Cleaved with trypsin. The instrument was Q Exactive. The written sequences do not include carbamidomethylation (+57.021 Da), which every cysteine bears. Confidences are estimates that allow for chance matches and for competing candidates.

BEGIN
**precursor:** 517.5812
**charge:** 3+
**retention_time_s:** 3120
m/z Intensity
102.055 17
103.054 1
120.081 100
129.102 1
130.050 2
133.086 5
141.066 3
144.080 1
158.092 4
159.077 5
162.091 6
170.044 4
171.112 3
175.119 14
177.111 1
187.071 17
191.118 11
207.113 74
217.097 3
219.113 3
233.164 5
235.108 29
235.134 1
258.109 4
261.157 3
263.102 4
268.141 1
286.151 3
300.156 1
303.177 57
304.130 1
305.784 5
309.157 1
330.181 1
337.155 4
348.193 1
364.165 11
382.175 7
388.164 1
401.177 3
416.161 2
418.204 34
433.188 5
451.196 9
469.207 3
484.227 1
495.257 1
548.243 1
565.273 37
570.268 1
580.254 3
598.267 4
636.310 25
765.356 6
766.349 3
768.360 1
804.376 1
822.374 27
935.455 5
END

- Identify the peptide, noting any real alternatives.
  SFFSFLGEAFDGAR
Confidence: secure

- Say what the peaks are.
  175.119 = y1 | 303.177 = y3 | 418.204 = y4 | 565.273 = y5 | 636.310 = y6 | 765.356 = y7 | 822.374 = y8 | 935.455 = y9 | 235.108 = b2 | 382.175 = b3 | 469.207 = b4 | 158.092 = y1-NH3 | 286.151 = y3-NH3 | 401.177 = y4-NH3 | 548.243 = y5-NH3 | 217.097 = b2-H2O | 364.165 = b3-H2O | 451.196 = b4-H2O | 598.267 = b5-H2O | 207.113 = a2 | 159.077 = int GE-CO | 171.112 = int LG | 187.071 = int GE | 191.118 = int AF-CO | 219.113 = int AF | 233.164 = int FL-CO | 258.109 = int GEA | 261.157 = int FL | 263.102 = int FD | 300.156 = int LGE | 330.181 = int SFL-H2O | 348.193 = int SFL | 495.257 = int FSFL | 102.055 = imm(E) | 120.081 = imm(F)

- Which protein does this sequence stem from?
  Serum amyloid A-1 protein (SAA1, P0DJI8), residues 20 to 33 (other genes whose proteins hold it: 1).

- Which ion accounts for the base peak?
  Identity of m/z 120.081: imm(F) - the immonium ion of phenylalanine.